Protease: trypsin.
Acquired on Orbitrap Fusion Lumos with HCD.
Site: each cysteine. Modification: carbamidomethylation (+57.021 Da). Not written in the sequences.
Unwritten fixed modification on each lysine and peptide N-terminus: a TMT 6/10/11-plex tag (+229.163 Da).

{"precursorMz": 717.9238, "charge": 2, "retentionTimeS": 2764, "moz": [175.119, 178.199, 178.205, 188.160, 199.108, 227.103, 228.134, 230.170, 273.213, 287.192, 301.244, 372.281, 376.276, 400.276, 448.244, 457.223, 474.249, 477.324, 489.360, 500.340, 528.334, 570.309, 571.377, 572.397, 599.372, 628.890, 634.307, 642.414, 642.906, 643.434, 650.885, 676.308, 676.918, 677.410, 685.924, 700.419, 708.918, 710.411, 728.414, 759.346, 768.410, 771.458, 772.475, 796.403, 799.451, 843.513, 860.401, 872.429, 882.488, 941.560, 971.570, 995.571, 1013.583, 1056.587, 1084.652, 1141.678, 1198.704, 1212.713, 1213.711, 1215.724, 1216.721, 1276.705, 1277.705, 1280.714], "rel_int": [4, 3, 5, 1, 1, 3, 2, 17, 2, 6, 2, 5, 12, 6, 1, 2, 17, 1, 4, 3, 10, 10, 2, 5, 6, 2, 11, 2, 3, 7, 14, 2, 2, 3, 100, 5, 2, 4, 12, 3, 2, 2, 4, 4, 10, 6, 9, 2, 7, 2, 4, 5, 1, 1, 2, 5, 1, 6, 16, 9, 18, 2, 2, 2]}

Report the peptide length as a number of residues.
Residues: 9.

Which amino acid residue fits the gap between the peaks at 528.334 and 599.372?
gap=71.038; residue=alanine (A); residue mass=71.037

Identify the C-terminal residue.
It is lysine (K).

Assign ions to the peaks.
- 230.170: cleaved tag
- 287.192: b1
- 372.281: a2
- 376.276: y1
- 400.276: b2
- 489.360: y2
- 500.340: a3
- 528.334: b3
- 571.377: a4
- 572.397: y3-CH4SO
- 599.372: b4
- 643.434: y4-CH4SO
- 685.924: precursor-CH4SO^2+
- 700.419: a5
- 708.918: precursor-H2O^2+
- 728.414: b5
- 771.458: a6
- 772.475: y5-CH4SO
- 799.451: b6
- 843.513: y6-CH4SO
- 882.488: b7-CH4SO
- 971.570: y7-CH4SO
- 995.571: b8-CH4SO
- 1084.652: y8-CH4SO

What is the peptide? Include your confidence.
GLQAEAM(+15.99)LK
Confidence: near certain, 99%
Likely interfering peptide: AM(+15.99)ADPEVQQIM(+15.99)SDPAMR [z=3] - y1 175.119, b2 448.244, y4 474.249, b4 634.307, y6 676.308, b6 860.401